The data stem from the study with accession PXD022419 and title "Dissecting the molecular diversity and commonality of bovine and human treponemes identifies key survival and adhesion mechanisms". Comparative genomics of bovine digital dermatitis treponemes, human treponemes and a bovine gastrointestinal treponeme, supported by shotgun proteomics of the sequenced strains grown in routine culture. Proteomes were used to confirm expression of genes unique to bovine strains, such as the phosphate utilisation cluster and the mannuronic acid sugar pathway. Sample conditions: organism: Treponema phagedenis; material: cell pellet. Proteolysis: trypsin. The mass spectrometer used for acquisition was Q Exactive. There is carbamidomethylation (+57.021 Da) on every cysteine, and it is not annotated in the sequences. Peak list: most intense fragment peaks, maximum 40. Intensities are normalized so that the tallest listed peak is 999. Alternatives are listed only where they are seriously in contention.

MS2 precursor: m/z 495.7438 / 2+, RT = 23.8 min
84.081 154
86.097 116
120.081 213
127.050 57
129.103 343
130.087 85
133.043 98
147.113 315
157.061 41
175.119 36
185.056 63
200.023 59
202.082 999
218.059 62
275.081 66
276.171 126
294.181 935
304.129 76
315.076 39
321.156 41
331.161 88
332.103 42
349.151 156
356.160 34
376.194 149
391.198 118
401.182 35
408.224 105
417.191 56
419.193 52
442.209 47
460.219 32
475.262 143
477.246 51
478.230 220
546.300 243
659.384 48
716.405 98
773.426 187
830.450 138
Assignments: 175.119 (y1 +R), 376.194 (y4 +GGS), 475.262 (y5 +V), 546.300 (y6 +A), 659.384 (y7 +L), 716.405 (y8 +G), 773.426 (y9 +G), 830.450 (y10 +G), 218.059 (b2 +CG), 275.081 (b3 +G), 332.103 (b4 +G), 133.043 (a1), 202.082 (int. GGS), 86.097 (immonium L/I)
Suggested sequence: CGGGLAVGGSR (confidence 99%)
Modifications: only the fixed ones; Precursor mass error: +1.8 ppm; Matched intensity: 41%; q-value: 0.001; Measured neutral mass: 989.473 Da; Order taken from the database: G8-S10